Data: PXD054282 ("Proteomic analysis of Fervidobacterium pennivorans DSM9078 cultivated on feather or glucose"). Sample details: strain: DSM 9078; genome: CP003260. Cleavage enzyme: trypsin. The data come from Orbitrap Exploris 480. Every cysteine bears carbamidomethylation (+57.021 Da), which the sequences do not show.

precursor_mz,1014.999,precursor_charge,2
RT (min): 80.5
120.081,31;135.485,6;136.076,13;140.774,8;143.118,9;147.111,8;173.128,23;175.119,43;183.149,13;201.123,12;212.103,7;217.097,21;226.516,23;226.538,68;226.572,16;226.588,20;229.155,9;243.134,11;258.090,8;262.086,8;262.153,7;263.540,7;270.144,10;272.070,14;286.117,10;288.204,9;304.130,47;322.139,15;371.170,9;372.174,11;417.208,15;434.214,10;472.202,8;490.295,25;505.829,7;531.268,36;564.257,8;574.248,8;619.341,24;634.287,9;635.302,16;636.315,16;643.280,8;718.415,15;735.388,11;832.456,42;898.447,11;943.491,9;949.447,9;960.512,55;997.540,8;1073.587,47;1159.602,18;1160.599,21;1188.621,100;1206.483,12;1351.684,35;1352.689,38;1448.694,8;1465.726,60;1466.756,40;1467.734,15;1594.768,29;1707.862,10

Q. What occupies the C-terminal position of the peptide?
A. The residue is arginine (R).

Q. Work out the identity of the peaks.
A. y1+ +R at 175.12, y2+ +L at 288.20, y4+ +TT at 490.30, y5+ +E at 619.34, y6+ +V at 718.42, y7+ +N at 832.46, y8+ +Q at 960.51, y9+ +I at 1073.59, y10+ +D at 1188.62, y11+ +Y at 1351.68, y12+ +N at 1465.73, y13+ +E at 1594.77, y14+ +L at 1707.86, b3+ +FSS at 322.14, b5+ +LE at 564.26, y8-NH3+ at 943.49, y12-NH3+ at 1448.69, b2-H2O+ at 217.10, b3-H2O+ at 304.13, b4-H2O+ at 417.21, internal SL-CO at 173.13, internal SL at 201.12, internal LE at 243.13, imm F at 120.08, imm Y at 136.08, y11+ M+1 at 1352.69

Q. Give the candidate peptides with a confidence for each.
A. FSSLENYDIQNVETTLR
Reliability: 99%

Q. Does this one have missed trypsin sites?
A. Missed cleavages: none.

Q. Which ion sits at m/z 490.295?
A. At m/z 490.295: y4+, corresponding to the last 4 residues (TTLR), charge 1+.